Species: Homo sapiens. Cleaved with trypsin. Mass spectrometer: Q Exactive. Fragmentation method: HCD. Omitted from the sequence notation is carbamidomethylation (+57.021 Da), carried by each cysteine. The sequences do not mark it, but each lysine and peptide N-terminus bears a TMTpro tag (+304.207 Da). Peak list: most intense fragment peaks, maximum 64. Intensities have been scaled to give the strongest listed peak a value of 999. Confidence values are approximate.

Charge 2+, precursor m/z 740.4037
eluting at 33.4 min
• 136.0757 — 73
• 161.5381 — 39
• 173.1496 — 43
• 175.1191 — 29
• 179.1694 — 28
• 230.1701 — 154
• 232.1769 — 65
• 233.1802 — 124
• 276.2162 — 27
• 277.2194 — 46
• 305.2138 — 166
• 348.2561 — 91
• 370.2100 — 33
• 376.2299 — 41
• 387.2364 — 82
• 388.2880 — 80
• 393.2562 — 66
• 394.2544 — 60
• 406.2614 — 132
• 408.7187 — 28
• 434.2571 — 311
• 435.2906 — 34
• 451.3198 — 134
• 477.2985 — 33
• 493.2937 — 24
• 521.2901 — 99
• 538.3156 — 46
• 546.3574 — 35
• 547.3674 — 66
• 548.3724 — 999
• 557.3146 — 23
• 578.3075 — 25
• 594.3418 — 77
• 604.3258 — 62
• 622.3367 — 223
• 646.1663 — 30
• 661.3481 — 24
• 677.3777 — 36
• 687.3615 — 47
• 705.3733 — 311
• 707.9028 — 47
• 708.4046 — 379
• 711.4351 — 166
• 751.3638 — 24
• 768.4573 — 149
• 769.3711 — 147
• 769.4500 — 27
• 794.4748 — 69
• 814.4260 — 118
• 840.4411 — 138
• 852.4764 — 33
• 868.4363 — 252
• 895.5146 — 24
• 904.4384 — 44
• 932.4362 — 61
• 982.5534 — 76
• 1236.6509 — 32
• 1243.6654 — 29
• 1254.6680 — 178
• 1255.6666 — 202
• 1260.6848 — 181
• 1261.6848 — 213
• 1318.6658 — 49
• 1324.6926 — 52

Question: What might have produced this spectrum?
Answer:
1) ESTM(ox)YPK | 99%

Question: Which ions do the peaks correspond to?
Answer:
immonium Y 136.0757
intact tag 305.2138
a1 406.2614
b1 434.2571
y1 451.3198
a2 493.2937
b2 521.2901
y2 548.3724
a3 594.3418
b3-H2O 604.3258
b3 622.3367
b4-CH4SO 705.3733
prec-CH4SO^2 708.4046
y3 711.4351
b4-H2O 751.3638
b4 769.3711
y4-CH4SO 794.4748
b5-CH4SO 868.4363
y5-CH4SO 895.5146
a5 904.4384
b5 932.4362
y6-CH4SO 982.5534

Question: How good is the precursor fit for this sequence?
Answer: Theoretical m/z = 740.4041, thus error = -0.5 ppm.

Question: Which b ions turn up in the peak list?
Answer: b1, b2, b3, b4 and b5.

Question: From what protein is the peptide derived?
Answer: Protein RCC2 (RCC2, Q9P258), residues 416 to 422.

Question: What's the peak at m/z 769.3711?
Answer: Ion b4 is the peak at m/z 769.3711: the first 4 residues (ESTM), charge 1+.